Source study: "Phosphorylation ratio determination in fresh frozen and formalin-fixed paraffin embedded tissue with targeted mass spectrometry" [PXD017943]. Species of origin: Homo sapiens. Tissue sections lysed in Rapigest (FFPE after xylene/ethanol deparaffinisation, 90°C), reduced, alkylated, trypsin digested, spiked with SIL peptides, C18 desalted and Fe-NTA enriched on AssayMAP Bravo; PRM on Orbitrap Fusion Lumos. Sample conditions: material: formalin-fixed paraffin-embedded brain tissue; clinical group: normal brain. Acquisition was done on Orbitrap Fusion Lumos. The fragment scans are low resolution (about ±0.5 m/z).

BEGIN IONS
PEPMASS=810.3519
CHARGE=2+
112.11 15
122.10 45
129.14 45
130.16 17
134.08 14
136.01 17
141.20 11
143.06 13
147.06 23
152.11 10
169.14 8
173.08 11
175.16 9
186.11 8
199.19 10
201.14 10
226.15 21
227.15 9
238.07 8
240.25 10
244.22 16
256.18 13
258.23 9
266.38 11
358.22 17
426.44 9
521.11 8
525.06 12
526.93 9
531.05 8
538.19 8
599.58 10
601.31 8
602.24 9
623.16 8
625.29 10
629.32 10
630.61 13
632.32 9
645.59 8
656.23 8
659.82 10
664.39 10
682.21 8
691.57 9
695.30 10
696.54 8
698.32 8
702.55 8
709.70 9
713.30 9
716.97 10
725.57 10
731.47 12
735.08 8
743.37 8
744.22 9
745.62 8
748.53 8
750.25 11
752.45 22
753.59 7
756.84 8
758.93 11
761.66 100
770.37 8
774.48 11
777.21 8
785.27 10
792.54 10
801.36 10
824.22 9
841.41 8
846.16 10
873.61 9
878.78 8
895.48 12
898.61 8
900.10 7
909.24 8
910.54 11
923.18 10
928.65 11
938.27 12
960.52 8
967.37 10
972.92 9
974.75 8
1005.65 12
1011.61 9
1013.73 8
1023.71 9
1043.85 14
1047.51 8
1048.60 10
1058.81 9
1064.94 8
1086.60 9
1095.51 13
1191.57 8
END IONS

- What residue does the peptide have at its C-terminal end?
  Lysine, K.

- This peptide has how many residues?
  Number of residues: 16.

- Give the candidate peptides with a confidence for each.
  KDSGSSSVFAES[+79.9663]PGGK - firm, 99%

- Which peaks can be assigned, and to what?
  147.06 y1
358.22 y4
525.06 y5
244.22 b2
748.53 b8
895.48 b9
1095.51 b11
129.14 y1-H2O
186.11 y2-H2O
774.48 y8-H3PO4
873.61 y9-H3PO4
960.52 y10-H3PO4
1047.51 y11-H3PO4
1191.57 y13-H3PO4
226.15 b2-H2O
632.32 b7-NH3
761.66 precursor-H3PO4++
801.36 precursor-H2O++

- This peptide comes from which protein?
  SRC kinase signaling inhibitor 1 (SRCIN1, Q9C0H9), residues 511 to 526.

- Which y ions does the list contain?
  y1, y4 and y5.

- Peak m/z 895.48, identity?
  For m/z 895.48, the assignment is b9: the first 9 residues (KDSGSSSVF), charge 1+.